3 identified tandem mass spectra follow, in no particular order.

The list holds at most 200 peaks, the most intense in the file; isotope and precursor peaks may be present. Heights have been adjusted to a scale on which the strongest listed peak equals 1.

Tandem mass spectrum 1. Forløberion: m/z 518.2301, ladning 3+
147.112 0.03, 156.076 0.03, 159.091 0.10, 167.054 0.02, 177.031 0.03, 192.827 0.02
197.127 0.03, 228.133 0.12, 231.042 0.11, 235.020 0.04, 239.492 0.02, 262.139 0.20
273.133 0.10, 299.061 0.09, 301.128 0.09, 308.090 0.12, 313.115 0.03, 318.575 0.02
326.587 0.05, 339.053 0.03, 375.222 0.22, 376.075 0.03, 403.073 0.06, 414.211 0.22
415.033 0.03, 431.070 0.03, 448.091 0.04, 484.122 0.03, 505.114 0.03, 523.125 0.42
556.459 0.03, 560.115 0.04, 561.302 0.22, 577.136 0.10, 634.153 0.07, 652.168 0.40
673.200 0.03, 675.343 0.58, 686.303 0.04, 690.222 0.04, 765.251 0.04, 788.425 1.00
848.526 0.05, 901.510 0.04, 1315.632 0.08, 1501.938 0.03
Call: C[Glutathione]NEIINWLDK, probability 85%
Formula: C65H101N17O23S2
Share of listed intensity explained: 75%
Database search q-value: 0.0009
Protein's organism: Homo sapiens
Measured neutral mass: 1551.668 Da
What each peak is: 147.112 (y1); 159.091 (immonium W); 228.133 (internal IN); 262.139 (y2); 273.133 (internal NW-CO); 301.128 (internal NW); 375.222 (y3); 414.211 (internal INW); 505.114 (b2-H2O); 523.125 (b2); 561.302 (y4); 634.153 (b3-H2O); 652.168 (b3); 675.343 (y5); 765.251 (b4); 788.425 (y6); 901.510 (y7)

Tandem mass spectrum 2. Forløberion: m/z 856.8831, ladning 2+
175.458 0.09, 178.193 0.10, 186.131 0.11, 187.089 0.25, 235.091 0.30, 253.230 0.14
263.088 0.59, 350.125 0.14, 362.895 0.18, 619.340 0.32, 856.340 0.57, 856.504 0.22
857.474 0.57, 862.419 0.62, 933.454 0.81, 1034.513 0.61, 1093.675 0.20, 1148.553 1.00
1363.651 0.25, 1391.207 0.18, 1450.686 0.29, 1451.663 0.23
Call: MMSSQNTANESSNALK, probability 90%
Formula: C66H113N21O28S2
Share of listed intensity explained: 64%
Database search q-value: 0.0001
Protein's organism: Homo sapiens
Measured neutral mass: 1711.752 Da
What each peak is: 235.091 (a2); 263.088 (b2); 350.125 (b3); 619.340 (y6); 862.419 (y8); 933.454 (y9); 1034.513 (y10); 1148.553 (y11); 1363.651 (y13); 1450.686 (y14)

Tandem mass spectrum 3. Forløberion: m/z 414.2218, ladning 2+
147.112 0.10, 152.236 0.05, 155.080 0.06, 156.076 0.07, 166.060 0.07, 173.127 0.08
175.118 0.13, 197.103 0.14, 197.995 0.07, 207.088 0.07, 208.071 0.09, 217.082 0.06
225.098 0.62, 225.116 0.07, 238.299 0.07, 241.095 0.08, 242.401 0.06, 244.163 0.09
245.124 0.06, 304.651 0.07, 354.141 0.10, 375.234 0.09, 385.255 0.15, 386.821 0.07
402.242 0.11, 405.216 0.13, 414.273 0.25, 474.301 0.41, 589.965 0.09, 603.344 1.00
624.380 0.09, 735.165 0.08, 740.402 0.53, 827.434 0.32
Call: SHEVISR, probability 99%
Formula: C34H58N12O12
Share of listed intensity explained: 65%
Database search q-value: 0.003
Measured neutral mass: 826.429 Da
What each peak is: 175.118 (y1); 197.103 (a2); 207.088 (b2-H2O); 225.098 (b2); 245.124 (y2-NH3); 354.141 (b3); 375.234 (y3); 405.216 (prec-H2O++); 474.301 (y4); 603.344 (y5); 740.402 (y6); 827.434 (prec)

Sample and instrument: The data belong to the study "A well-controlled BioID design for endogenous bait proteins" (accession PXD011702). Sample species: Homo sapiens. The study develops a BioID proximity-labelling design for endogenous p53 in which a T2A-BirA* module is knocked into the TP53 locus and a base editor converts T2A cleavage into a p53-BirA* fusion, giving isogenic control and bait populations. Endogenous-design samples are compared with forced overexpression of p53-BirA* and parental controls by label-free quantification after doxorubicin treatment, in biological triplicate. Enzyme used for proteolysis: trypsin. Acquisition instrument: Q Exactive. Processing: isotope clusters collapsed and converted to charge 1; other peaks left as measured.